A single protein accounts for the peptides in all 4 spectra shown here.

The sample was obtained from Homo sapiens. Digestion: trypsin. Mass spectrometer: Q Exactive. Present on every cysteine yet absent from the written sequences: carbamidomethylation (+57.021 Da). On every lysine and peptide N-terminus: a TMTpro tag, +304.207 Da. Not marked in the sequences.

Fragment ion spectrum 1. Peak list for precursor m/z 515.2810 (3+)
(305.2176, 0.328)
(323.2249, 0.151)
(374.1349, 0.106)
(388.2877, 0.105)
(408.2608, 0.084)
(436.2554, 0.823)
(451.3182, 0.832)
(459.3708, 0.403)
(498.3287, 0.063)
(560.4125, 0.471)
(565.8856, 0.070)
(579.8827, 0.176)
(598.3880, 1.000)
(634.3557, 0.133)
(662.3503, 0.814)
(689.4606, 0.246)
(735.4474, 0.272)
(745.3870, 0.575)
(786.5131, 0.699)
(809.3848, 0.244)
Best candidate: MPEM[+15.9949]HFK 99%
Marked peaks:
374.1349: internal-PEM[+15.9949]
408.2608: a1
436.2554: b1
451.3182: y1
598.3880: y2
634.3557: a3
662.3503: b3
735.4474: y3
745.3870: b4-CH4SO
809.3848: b4

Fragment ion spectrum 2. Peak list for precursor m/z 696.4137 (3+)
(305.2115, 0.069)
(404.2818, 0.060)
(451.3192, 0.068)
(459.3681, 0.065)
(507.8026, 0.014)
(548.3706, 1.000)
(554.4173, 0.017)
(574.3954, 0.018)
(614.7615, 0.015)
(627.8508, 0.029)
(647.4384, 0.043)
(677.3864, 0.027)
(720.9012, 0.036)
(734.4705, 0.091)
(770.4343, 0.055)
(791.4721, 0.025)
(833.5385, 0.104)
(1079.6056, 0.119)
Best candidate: VKGDMDVSVPK 99%
Marked peaks:
305.2115: tag ion
404.2818: b1
451.3192: y1
548.3706: y2
627.8508: b6++
647.4384: y3
677.3864: b7++
720.9012: b8++
734.4705: y4
770.4343: b9++
833.5385: y5
1079.6056: y7

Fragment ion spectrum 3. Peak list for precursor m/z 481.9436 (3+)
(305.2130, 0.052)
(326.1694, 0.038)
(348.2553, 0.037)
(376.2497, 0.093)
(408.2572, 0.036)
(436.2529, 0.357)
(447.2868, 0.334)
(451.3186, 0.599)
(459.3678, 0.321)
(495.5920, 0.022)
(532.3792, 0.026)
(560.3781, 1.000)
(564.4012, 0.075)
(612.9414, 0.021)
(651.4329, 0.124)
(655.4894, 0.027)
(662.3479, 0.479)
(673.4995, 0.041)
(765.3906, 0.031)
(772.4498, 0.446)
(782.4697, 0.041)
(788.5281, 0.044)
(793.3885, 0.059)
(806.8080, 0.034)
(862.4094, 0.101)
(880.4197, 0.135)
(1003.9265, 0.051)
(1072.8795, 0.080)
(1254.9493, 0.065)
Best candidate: MPEMSIK 99%
Marked peaks:
305.2130: tag ion
408.2572: a1
436.2529: b1
451.3186: y1
564.4012: y2
651.4329: y3
662.3479: b3
765.3906: a4
782.4697: y4
793.3885: b4
862.4094: b5-H2O
880.4197: b5

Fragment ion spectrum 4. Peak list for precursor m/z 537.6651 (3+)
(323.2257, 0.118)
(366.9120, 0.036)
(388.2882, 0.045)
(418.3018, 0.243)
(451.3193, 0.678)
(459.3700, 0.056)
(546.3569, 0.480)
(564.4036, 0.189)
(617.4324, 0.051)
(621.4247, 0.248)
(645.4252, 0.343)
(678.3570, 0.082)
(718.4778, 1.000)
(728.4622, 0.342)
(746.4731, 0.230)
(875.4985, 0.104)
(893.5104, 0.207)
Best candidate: LQVTM[+15.9949]PGIK 99%
Marked peaks:
418.3018: b1
451.3193: y1
546.3569: b2
564.4036: y2
617.4324: a3
621.4247: y3
645.4252: b3
718.4778: y4
728.4622: b4-H2O
746.4731: b4
875.4985: b5-H2O
893.5104: b5

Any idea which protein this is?
Neuroblast differentiation-associated protein AHNAK (AHNAK, Q09666).